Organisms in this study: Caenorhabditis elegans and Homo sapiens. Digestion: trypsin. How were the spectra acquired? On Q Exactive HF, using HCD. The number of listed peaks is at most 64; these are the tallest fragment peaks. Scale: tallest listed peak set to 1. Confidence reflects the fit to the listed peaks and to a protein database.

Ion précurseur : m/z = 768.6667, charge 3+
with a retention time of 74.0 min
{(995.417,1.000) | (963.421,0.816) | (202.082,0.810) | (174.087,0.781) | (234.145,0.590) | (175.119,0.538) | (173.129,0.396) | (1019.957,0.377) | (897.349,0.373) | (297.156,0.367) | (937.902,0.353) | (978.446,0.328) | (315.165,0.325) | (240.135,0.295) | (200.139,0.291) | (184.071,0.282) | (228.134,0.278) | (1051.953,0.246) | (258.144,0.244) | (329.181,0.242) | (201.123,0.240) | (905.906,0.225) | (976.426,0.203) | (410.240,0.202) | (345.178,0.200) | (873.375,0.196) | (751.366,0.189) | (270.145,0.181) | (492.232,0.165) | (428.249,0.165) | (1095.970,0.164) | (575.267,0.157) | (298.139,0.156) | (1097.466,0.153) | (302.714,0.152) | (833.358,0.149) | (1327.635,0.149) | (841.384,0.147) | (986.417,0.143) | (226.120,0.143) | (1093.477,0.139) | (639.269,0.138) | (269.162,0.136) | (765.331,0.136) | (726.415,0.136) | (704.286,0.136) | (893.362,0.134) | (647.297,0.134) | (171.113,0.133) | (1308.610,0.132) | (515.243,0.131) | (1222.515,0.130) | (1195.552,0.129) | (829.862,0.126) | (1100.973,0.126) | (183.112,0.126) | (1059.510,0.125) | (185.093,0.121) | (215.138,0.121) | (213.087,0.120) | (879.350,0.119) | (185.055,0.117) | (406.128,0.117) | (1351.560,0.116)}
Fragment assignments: 173.129 -> internal SI-CO, 174.087 -> a2, 183.112 -> internal SI-H2O, 184.071 -> b2-H2O, 185.055 -> b2-NH3, 201.123 -> internal SI, 202.082 -> b2, 234.145 -> y2, 297.156 -> b3-H2O, 298.139 -> b3-NH3, 315.165 -> b3, 345.178 -> y3-H2O, 406.128 -> internal EEM(ox), 492.232 -> y4, 575.267 -> y5-CH4SO, 639.269 -> y5, 765.331 -> y12^2, 829.862 -> y13^2, 833.358 -> b14^2, 841.384 -> y14-CH4SO^2, 873.375 -> y14^2, 879.350 -> y7-H2O, 897.349 -> y7, 905.906 -> y15-CH4SO^2, 937.902 -> y15^2, 963.421 -> y16-CH4SO^2, 986.417 -> y16-H2O^2, 995.417 -> y16^2, 1019.957 -> y17-CH4SO^2, 1051.953 -> y17^2, 1097.466 -> y9
Match: NSIDESERFETVEEM(ox)EESK
Certainty: 99%
Mods: oxidation on M15
Elemental formula: C93H146N24O42S
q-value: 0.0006
Species: Caenorhabditis elegans
Observed mass: 2302.978 Da
Stretches of unproven order: N1-S2, R8-E10, T11-V12, S18-K19